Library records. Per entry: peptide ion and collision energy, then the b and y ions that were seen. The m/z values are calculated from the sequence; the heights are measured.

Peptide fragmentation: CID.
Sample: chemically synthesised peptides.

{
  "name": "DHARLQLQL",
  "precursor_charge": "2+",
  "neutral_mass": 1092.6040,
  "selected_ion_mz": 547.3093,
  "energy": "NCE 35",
  "ms2": {"253.093": [6, "b2"], "260.160": [4, "y2"], "324.130": [2, "b3"], "361.191": [2, "b6 2+"], "373.245": [5, "y3"], "417.733": [6, "b7 2+"], "480.231": [4, "b4"], "481.762": [100, "b8 2+"], "489.796": [12, "y8 2+"], "501.303": [2, "y4"], "593.315": [8, "b5"], "614.387": [2, "y5"], "721.374": [11, "b6"], "770.488": [3, "y6"], "834.458": [17, "b7"], "841.525": [9, "y7"]}
}

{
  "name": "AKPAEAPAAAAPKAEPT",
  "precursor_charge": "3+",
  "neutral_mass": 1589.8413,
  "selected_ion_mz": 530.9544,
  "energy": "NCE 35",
  "ms2": {"200.139": [6, "b2"], "217.118": [8, "y2"], "321.676": [4, "y6 2+"], "357.195": [2, "y7 2+"], "368.703": [1, "b8 2+"], "392.714": [1, "y8 2+"], "404.222": [3, "b9 2+"], "439.740": [11, "b10 2+"], "475.259": [31, "b11 2+"], "497.272": [3, "b5"], "512.277": [3, "y11 2+"], "568.309": [2, "b6"], "623.351": [2, "b14 2+"], "642.346": [29, "y6"], "665.362": [7, "b7"], "687.872": [100, "b15 2+"], "696.362": [6, "y15 2+"], "713.383": [4, "y7"], "736.399": [3, "b8"], "784.420": [2, "y8"], "807.436": [2, "b9"], "878.473": [2, "b10"], "949.510": [2, "b11"]}
}

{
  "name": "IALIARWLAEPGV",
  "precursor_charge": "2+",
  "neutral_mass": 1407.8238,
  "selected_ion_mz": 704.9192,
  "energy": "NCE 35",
  "ms2": {"272.160": [53, "y3"], "298.213": [1, "b3"], "401.203": [13, "y4"], "411.297": [1, "b4"], "472.240": [7, "y5"], "569.343": [3, "b10 2+"], "585.324": [2, "y6"], "612.859": [2, "y11 2+"], "617.869": [4, "b11 2+"], "638.435": [8, "b6"], "646.380": [6, "b12 2+"], "648.377": [2, "y12 2+"], "771.404": [7, "y7"], "824.514": [3, "b7"], "927.505": [3, "y8"], "937.598": [35, "b8"], "998.542": [4, "y9"], "1008.635": [40, "b9"], "1111.626": [1, "y10"], "1137.678": [100, "b10"]}
}

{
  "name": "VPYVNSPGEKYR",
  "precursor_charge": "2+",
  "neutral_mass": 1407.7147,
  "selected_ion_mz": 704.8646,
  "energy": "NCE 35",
  "ms2": {"338.182": [3, "y2"], "360.192": [13, "b3"], "459.260": [7, "b4"], "466.277": [8, "y3"], "475.738": [2, "y8 2+"], "525.272": [8, "y9 2+"], "573.303": [5, "b5"], "606.804": [27, "y10 2+"], "652.341": [3, "y5"], "655.330": [100, "y11 2+"], "660.335": [6, "b6"], "749.394": [27, "y6"], "836.426": [18, "y7"], "943.452": [3, "b9"], "950.469": [35, "y8"], "1049.537": [13, "y9"], "1212.601": [11, "y10"], "1234.610": [2, "b11"]}
}